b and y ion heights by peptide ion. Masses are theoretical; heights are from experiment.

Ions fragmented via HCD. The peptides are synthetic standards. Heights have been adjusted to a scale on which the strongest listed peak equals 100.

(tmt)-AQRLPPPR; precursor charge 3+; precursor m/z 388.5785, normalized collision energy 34
peak_mz 175.1190 ab 100 annotation y1
peak_mz 233.6423 ab 12 annotation y4(2+)
peak_mz 272.1717 ab 15 annotation y2
peak_mz 293.1871 ab 87 annotation b3(2+)
peak_mz 301.2073 ab 27 annotation b1
peak_mz 349.7292 ab 75 annotation b4(2+)
peak_mz 368.2348 ab 3 annotation y6(2+)
peak_mz 369.2245 ab 38 annotation y3
peak_mz 398.2556 ab 17 annotation b5(2+)
peak_mz 429.2659 ab 22 annotation b2
peak_mz 446.7820 ab 9 annotation b6(2+)
peak_mz 466.2773 ab 81 annotation y4
peak_mz 579.3613 ab 20 annotation y5

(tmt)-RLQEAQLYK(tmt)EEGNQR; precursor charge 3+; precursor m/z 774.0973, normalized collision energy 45
peak_mz 175.1190 ab 100 annotation y1
peak_mz 193.6393 ab 3 annotation b1(2+)
peak_mz 303.1775 ab 12 annotation y2
peak_mz 378.7319 ab 21 annotation b4(2+)
peak_mz 386.2713 ab 38 annotation b1
peak_mz 414.2505 ab 10 annotation b5(2+)
peak_mz 417.2205 ab 5 annotation y3
peak_mz 474.2419 ab 62 annotation y4
peak_mz 478.2798 ab 44 annotation b6(2+)
peak_mz 499.3554 ab 17 annotation b2
peak_mz 534.8218 ab 11 annotation b7(2+)
peak_mz 603.2845 ab 28 annotation y5
peak_mz 616.3535 ab 7 annotation b8(2+)
peak_mz 627.4139 ab 8 annotation b3
peak_mz 732.3271 ab 16 annotation y6
peak_mz 756.4565 ab 26 annotation b4
peak_mz 827.4937 ab 24 annotation b5
peak_mz 955.5522 ab 24 annotation b6
peak_mz 1068.6364 ab 6 annotation b7
peak_mz 1089.5850 ab 6 annotation y7
peak_mz 1231.6996 ab 14 annotation b8
peak_mz 1252.6483 ab 5 annotation y8

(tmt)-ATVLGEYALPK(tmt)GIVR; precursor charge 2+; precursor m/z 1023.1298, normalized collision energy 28
peak_mz 175.1190 ab 29 annotation y1
peak_mz 301.2073 ab 43 annotation b1
peak_mz 402.2550 ab 57 annotation b2
peak_mz 501.3234 ab 86 annotation b3
peak_mz 614.4075 ab 71 annotation b4
peak_mz 671.4290 ab 14 annotation b5
peak_mz 800.4716 ab 43 annotation b6
peak_mz 873.0298 ab 14 annotation y14(2+)
peak_mz 898.6036 ab 71 annotation y6
peak_mz 936.0740 ab 14 annotation b14(2+)
peak_mz 963.5349 ab 29 annotation b7
peak_mz 1011.6876 ab 29 annotation y7
peak_mz 1034.5720 ab 43 annotation b8
peak_mz 1082.7247 ab 29 annotation y8
peak_mz 1147.6560 ab 43 annotation b9
peak_mz 1245.7881 ab 57 annotation y9
peak_mz 1374.8307 ab 14 annotation y10
peak_mz 1431.8522 ab 100 annotation y11
peak_mz 1544.9362 ab 57 annotation y12
peak_mz 1644.0046 ab 29 annotation y13
peak_mz 1745.0522 ab 29 annotation y14

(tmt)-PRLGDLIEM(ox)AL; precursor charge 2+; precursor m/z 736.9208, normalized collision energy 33
peak_mz 132.1019 ab 5 annotation y1
peak_mz 203.1390 ab 13 annotation y2
peak_mz 350.1744 ab 9 annotation y3
peak_mz 384.7319 ab 21 annotation b5(2+)
peak_mz 441.2740 ab 6 annotation b6(2+)
peak_mz 479.2170 ab 3 annotation y4
peak_mz 483.3241 ab 1 annotation b2
peak_mz 497.8160 ab 22 annotation b7(2+)
peak_mz 562.3373 ab 79 annotation b8(2+)
peak_mz 635.8550 ab 100 annotation b9(2+)
peak_mz 671.3735 ab 54 annotation b10(2+)
peak_mz 768.4565 ab 18 annotation b5
peak_mz 881.5406 ab 7 annotation b6
peak_mz 994.6247 ab 18 annotation b7
peak_mz 1123.6672 ab 21 annotation b8
peak_mz 1270.7026 ab 4 annotation b9

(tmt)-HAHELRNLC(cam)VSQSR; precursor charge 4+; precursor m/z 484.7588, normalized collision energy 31
peak_mz 175.1190 ab 59 annotation y1
peak_mz 184.1182 ab 15 annotation b1(2+)
peak_mz 262.1510 ab 19 annotation y2
peak_mz 288.1662 ab 23 annotation b3(2+)
peak_mz 325.1891 ab 13 annotation b6(3+)
peak_mz 352.6875 ab 27 annotation b4(2+)
peak_mz 363.2035 ab 18 annotation b7(3+)
peak_mz 367.2291 ab 100 annotation b1
peak_mz 390.2096 ab 21 annotation y3
peak_mz 400.8982 ab 5 annotation b8(3+)
peak_mz 409.2296 ab 9 annotation b5(2+)
peak_mz 438.2662 ab 70 annotation b2
peak_mz 454.2417 ab 6 annotation b9(3+)
peak_mz 477.2416 ab 87 annotation y4
peak_mz 487.2801 ab 15 annotation b6(2+)

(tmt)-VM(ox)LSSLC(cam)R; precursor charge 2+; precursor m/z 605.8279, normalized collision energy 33
peak_mz 175.1190 ab 100 annotation y1
peak_mz 329.2386 ab 94 annotation b1
peak_mz 335.1496 ab 11 annotation y2
peak_mz 448.2337 ab 7 annotation y3
peak_mz 476.2740 ab 18 annotation b2
peak_mz 535.2657 ab 16 annotation y4
peak_mz 589.3581 ab 11 annotation b3
peak_mz 622.2977 ab 27 annotation y5
peak_mz 735.3818 ab 25 annotation y6
peak_mz 763.4221 ab 25 annotation b5
peak_mz 876.5062 ab 21 annotation b6
peak_mz 882.4172 ab 15 annotation y7
peak_mz 1036.5369 ab 7 annotation b7

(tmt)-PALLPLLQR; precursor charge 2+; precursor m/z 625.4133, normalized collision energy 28
peak_mz 175.1190 ab 53 annotation y1
peak_mz 303.1775 ab 3 annotation y2
peak_mz 327.2230 ab 2 annotation b1
peak_mz 398.2601 ab 27 annotation b2
peak_mz 511.3441 ab 42 annotation b3
peak_mz 624.4282 ab 80 annotation b4
peak_mz 626.3984 ab 100 annotation y5
peak_mz 739.4825 ab 21 annotation y6
peak_mz 834.5651 ab 22 annotation b6
peak_mz 852.5665 ab 16 annotation y7
peak_mz 923.6036 ab 12 annotation y8
peak_mz 947.6491 ab 21 annotation b7
peak_mz 1075.7076 ab 15 annotation b8

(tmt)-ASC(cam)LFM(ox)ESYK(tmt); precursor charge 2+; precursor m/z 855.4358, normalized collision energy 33
peak_mz 301.2073 ab 99 annotation b1
peak_mz 376.2757 ab 100 annotation y1
peak_mz 388.2393 ab 52 annotation b2
peak_mz 539.3391 ab 46 annotation y2
peak_mz 548.2700 ab 73 annotation b3
peak_mz 626.3711 ab 75 annotation y3
peak_mz 661.3541 ab 72 annotation b4
peak_mz 755.4137 ab 39 annotation y4
peak_mz 808.4225 ab 72 annotation b5
peak_mz 902.4491 ab 7 annotation y5
peak_mz 955.4579 ab 4 annotation b6
peak_mz 1049.5175 ab 9 annotation y6
peak_mz 1084.5005 ab 6 annotation b7
peak_mz 1162.6016 ab 2 annotation y7
peak_mz 1171.5325 ab 5 annotation b8
peak_mz 1322.6322 ab 2 annotation y8
peak_mz 1334.5958 ab 2 annotation b9
peak_mz 1409.6642 ab 4 annotation y9